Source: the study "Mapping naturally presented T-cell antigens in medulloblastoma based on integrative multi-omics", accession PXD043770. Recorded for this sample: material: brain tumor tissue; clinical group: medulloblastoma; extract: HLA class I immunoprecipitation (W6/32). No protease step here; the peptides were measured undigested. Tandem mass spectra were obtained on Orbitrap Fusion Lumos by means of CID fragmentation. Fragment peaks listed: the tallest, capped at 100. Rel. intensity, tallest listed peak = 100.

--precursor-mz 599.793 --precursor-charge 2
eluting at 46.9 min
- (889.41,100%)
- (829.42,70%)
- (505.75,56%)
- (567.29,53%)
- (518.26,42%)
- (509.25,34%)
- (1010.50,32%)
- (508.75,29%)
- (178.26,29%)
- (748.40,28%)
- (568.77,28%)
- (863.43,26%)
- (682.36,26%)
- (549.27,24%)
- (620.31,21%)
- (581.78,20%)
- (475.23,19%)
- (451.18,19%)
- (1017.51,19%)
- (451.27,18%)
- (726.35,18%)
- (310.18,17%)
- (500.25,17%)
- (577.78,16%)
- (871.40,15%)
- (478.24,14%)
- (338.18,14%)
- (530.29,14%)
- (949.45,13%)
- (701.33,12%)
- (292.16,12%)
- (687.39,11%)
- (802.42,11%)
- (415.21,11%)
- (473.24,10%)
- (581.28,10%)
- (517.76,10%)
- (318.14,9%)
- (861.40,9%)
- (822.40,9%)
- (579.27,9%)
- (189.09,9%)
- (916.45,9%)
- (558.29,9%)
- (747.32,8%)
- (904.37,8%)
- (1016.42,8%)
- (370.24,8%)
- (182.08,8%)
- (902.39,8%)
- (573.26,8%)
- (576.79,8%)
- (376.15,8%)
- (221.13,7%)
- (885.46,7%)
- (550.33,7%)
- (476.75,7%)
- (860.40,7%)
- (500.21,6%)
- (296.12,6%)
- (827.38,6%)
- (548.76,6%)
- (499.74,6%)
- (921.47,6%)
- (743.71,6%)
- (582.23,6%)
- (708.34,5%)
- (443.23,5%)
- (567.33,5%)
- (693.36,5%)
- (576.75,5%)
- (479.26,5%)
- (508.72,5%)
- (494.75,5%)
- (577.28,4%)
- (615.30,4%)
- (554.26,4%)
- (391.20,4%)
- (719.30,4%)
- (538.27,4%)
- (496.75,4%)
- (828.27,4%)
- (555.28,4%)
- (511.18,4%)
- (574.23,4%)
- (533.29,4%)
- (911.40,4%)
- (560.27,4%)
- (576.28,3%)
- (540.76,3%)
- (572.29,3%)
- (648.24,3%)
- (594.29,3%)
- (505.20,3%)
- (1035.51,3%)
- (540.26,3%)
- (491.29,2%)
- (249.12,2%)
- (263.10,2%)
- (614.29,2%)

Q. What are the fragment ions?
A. 182.08 y1 | 310.18 y2 | 473.24 y3 | 620.31 y4 | 748.40 y5 | 863.43 y6 | 1010.50 y7 | 505.75 y7^2 | 549.27 y8^2 | 189.09 b2 | 451.18 b4 | 579.27 b5 | 726.35 b6 | 889.41 b7 | 509.25 b8^2 | 292.16 y2-18 | 496.75 y7-18^2 | 540.26 y8-18^2 | 318.14 b3-18 | 708.34 b6-18 | 871.40 b7-18 | 500.25 b8-18^2 | 391.20 int. FDK | 538.27 int. FDKF | 554.26 int. DKFY | 567.33 int. KFYK | 540.76 y8-18^2 M+1

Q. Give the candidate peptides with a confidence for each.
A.
- TSFDKFYKY (prob. 0.99)

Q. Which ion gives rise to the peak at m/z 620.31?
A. That's y4 at m/z 620.31, in other words the last 4 residues (FYKY), charge 1+.